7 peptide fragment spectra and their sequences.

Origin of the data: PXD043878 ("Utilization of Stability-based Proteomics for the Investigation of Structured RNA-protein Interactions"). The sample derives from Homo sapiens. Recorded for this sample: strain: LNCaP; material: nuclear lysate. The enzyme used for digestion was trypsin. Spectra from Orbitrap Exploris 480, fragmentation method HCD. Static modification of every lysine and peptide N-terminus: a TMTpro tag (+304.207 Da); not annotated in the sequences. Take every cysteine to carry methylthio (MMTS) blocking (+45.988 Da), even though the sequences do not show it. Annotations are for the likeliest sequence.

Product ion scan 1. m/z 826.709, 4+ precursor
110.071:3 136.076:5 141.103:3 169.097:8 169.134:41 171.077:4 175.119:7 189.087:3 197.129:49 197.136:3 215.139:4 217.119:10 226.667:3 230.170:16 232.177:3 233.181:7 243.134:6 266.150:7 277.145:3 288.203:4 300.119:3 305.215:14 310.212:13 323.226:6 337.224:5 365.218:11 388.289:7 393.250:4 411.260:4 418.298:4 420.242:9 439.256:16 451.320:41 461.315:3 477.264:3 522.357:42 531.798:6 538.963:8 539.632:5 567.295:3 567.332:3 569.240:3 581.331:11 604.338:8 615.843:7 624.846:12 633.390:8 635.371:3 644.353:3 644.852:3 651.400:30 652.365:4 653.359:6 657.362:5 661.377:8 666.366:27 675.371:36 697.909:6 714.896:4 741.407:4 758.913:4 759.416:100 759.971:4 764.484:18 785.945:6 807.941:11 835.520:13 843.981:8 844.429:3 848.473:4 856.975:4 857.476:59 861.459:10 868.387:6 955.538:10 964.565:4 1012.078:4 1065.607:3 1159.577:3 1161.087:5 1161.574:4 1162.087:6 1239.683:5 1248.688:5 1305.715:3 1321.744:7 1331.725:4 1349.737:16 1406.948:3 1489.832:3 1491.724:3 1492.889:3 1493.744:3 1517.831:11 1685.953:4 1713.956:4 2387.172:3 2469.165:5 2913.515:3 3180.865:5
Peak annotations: 451.320 y1 +K, 522.357 y2 +A, 651.400 y3 +E, 764.484 y4 +I, 835.520 y5 +A, 964.565 y6 +E, 1065.607 y7 +T, 461.315 b1 +R, 531.798 b7²⁺, 581.331 b8²⁺ +V, 1248.688 b9 +S, 624.846 b9²⁺, 1349.737 b10 +T, 675.371 b10²⁺, 1517.831 b12 +PA, 759.416 b12²⁺, 807.941 b13²⁺ +P, 1713.956 b14 +V, 857.476 b14²⁺, 955.538 b16²⁺ +PV, 1012.078 b17²⁺ +I, 633.390 y3-H2O, 365.218 b4-NH3²⁺, 615.843 b9-H2O²⁺, 1331.725 b10-H2O, 666.366 b10-H2O²⁺, 714.896 b11-H2O²⁺, 848.473 b14-H2O²⁺, 1321.744 a10, 1489.832 a12, 1685.953 a14, 141.103 internal PA-CO, 169.097 internal PA, 169.134 internal PV-CO, 171.077 internal ST-H2O, 189.087 internal ST, 197.129 internal PV, 215.139 internal IE-CO, 243.134 internal IE, 266.150 internal PAP, 310.212 internal PVI, 393.250 internal PVPV, 439.256 internal PVIE, 305.215 intact tag
Peptide call: RPSTSQTVSTPAPVPVIESTEAIEAK
Certainty: firm, 99%

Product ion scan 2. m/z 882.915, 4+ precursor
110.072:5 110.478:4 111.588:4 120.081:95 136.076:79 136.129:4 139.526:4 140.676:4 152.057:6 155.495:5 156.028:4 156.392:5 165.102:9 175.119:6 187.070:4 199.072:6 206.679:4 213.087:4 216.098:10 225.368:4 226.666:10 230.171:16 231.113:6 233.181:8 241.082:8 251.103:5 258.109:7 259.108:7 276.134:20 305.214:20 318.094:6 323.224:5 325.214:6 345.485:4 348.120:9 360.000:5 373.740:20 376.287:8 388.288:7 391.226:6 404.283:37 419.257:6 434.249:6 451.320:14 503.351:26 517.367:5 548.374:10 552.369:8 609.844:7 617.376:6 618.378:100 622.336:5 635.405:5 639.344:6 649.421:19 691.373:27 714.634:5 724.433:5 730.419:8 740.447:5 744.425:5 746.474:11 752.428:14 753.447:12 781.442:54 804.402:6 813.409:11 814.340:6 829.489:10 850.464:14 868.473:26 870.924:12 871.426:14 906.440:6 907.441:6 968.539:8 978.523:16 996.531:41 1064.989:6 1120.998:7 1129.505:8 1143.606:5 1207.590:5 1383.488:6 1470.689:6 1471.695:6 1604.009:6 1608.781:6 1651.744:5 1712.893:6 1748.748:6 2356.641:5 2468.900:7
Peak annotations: 451.320 y1 +K, 552.369 y2 +T, 649.421 y3 +P, 325.214 y3²⁺, 746.474 y4 +P, 373.740 y4²⁺, 609.844 y9²⁺, 691.373 y10²⁺ +Y, 813.409 y12²⁺ +ED, 870.924 y13²⁺ +D, 906.440 y14²⁺ +A, 1064.989 y17²⁺ +SDD, 1129.505 y18²⁺ +E, 404.283 b1 +V, 503.351 b2 +V, 618.378 b3 +D, 781.442 b4 +Y, 868.473 b5 +S, 996.531 b6 +Q, 1143.606 b7 +F, 1608.781 y12-NH3, 804.402 y12-H2O²⁺, 1120.998 y18-NH3²⁺, 850.464 b5-H2O, 978.523 b6-H2O, 376.287 a1, 753.447 a4, 968.539 a6, 187.070 internal DA, 216.098 internal SQ, 251.103 internal YS, 258.109 internal QE, 276.134 internal QF, 318.094 internal SDD, 120.081 Imm-F, 136.076 Imm-Y, 305.214 intact tag, 871.426 y13²⁺ iso1
Peptide call: VVDYSQFQESDDADEDYGRDSGPPTK
Certainty: firm, 99%

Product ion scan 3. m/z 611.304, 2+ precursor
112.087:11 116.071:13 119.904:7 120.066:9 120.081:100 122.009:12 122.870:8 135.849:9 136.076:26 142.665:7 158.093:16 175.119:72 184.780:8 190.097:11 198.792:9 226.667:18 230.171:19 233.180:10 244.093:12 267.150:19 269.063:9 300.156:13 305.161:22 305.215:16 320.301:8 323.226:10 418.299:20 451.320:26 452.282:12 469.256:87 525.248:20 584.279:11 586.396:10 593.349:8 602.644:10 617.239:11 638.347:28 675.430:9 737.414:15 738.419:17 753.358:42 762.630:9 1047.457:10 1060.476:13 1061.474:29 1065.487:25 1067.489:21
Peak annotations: 175.119 y1 +R, 469.256 y3 +FF, 584.279 y4 +D, 525.248 b2 +CA, 753.358 b4 +LD, 158.093 y1-NH3, 305.161 y2-NH3, 300.156 internal ALD, 112.087 Imm-R-NH3, 120.081 Imm-F, 305.215 intact tag
Peptide call: CALDFFR
Certainty: good, 85%
Runners-up: something unlisted [speculative, 15%]

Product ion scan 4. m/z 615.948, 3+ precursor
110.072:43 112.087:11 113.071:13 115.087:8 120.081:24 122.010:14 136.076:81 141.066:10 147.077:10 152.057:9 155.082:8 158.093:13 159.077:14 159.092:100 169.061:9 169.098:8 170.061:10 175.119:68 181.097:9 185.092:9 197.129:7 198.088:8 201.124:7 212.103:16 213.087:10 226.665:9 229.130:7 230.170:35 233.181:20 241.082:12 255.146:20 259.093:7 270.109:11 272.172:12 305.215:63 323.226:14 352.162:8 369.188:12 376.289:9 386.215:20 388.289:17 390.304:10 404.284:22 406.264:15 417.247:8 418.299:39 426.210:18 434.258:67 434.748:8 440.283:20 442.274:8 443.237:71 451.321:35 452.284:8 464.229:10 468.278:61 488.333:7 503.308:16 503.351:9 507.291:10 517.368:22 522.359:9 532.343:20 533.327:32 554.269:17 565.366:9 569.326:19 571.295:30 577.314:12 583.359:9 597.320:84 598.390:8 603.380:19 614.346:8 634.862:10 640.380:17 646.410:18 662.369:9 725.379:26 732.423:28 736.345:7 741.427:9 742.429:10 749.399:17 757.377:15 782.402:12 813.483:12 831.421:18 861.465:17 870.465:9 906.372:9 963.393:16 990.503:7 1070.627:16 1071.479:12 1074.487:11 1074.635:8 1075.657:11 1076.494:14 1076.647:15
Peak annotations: 175.119 y1 +R, 386.215 y3 +PN, 443.237 y4 +G, 571.295 y5 +Q, 757.377 y6 +W, 906.372 y7 +C, 963.393 y8 +G, 468.278 b1 +Y, 597.320 b2 +E, 725.379 b3 +Q, 782.402 b4 +G, 158.093 y1-NH3, 369.188 y3-NH3, 426.210 y4-NH3, 554.269 y5-NH3, 440.283 a1, 569.326 a2, 112.087 Imm-R-NH3, 136.076 Imm-Y, 159.092 Imm-W, 305.215 intact tag
Peptide call: YEQGTGCWQGPNR
Certainty: firm, 98%

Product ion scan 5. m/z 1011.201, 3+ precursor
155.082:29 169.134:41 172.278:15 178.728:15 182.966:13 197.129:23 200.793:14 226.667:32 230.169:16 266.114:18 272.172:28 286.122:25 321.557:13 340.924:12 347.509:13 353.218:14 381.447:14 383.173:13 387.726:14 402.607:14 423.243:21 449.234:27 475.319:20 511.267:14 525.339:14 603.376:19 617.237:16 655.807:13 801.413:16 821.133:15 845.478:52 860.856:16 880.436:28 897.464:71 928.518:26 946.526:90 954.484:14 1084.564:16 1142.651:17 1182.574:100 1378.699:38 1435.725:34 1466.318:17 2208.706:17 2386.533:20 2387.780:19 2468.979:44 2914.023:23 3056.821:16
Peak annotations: 272.172 y2 +PR, 897.464 y8, 449.234 y8²⁺, 1182.574 y11 +PGM, 1378.699 y13 +PV, 1435.725 y14 +G, 475.319 b2 +AV, 603.376 b3 +Q, 845.478 b7, 946.526 b8 +T, 1142.651 b10 +PV, 880.436 y8-NH3, 928.518 b8-H2O, 155.082 internal GP, 169.134 internal PV-CO, 197.129 internal PV, 286.122 internal PGM, 353.218 internal PVVG, 383.173 internal PGMP
Peptide call: AVQGGGATPVVGAVQGPVPGMPPMTQAPR
Certainty: good, 90%

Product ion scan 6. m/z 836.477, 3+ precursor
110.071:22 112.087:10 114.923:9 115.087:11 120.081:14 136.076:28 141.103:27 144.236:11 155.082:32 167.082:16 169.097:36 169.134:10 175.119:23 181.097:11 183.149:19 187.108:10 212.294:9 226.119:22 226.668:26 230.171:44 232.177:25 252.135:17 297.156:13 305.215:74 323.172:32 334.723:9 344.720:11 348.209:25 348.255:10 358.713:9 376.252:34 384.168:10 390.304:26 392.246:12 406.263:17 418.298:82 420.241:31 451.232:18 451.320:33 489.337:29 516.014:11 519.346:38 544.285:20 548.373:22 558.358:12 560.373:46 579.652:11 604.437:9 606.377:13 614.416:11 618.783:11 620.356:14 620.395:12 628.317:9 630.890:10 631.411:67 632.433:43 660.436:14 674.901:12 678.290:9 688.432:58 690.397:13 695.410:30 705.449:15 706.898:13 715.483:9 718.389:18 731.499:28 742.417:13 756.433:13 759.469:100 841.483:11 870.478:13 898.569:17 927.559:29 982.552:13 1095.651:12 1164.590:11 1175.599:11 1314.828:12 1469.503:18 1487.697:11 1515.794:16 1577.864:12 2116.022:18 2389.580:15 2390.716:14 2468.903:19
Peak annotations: 451.320 y1 +K, 695.410 y3 +PM(ox), 348.209 y3²⁺, 706.898 y11²⁺, 742.417 y12²⁺ +A, 376.252 b1 +A, 489.337 b2 +L, 560.373 b3 +A, 688.432 b4 +Q, 759.469 b5 +A, 927.559 b7 +PA, 1095.651 b9 +PA, 631.411 y3-CH4SO, 898.569 y6-CH4SO, 674.901 y11-CH4SO²⁺, 348.255 a1, 660.436 a4, 226.119 internal APG, 252.135 internal PGP, 297.156 internal QAP, 323.172 internal PAPG, 451.232 internal PGPAQ, 305.215 intact tag
Peptide call: ALAQAPAPAPGPAQGPLPM(ox)K
Certainty: firm, 98%

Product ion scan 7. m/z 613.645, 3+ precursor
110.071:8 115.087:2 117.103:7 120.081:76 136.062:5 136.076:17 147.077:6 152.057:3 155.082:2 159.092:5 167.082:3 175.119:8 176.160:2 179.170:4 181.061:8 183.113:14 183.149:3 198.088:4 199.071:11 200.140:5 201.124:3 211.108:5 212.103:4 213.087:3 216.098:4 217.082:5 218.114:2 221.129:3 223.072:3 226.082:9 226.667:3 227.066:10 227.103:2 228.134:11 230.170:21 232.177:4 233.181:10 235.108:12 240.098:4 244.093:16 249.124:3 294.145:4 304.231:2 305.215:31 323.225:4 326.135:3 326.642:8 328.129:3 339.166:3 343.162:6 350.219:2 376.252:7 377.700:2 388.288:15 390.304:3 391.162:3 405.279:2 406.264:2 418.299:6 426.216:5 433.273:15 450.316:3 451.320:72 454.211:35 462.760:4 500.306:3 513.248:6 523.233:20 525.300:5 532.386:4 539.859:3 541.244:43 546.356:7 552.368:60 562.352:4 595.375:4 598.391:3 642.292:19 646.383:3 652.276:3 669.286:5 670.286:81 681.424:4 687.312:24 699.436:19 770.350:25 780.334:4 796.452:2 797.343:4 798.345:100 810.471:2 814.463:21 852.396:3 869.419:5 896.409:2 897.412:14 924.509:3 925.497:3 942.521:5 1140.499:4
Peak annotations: 451.320 y1 +K, 552.368 y2 +T, 699.436 y3 +F, 350.219 y3²⁺, 814.463 y4 +D, 942.521 y5 +Q, 454.211 b1 +C, 541.244 b2 +S, 670.286 b3 +E, 798.345 b4 +Q, 897.412 b5 +V, 1140.499 b7 +QD, 681.424 y3-H2O, 796.452 y4-H2O, 924.509 y5-H2O, 925.497 y5-NH3, 462.760 y5-H2O²⁺, 523.233 b2-H2O, 652.276 b3-H2O, 780.334 b4-H2O, 426.216 a1, 513.248 a2, 642.292 a3, 770.350 a4, 869.419 a5, 199.071 internal SE-H2O, 200.140 internal QV-CO, 216.098 internal QD-CO, 217.082 internal SE, 221.129 internal FT-CO, 228.134 internal QV, 244.093 internal QD, 249.124 internal FT, 343.162 internal VQD, 391.162 internal QDF, 120.081 Imm-F, 305.215 intact tag
Peptide call: CSEQVQDFTK
Certainty: firm, 99%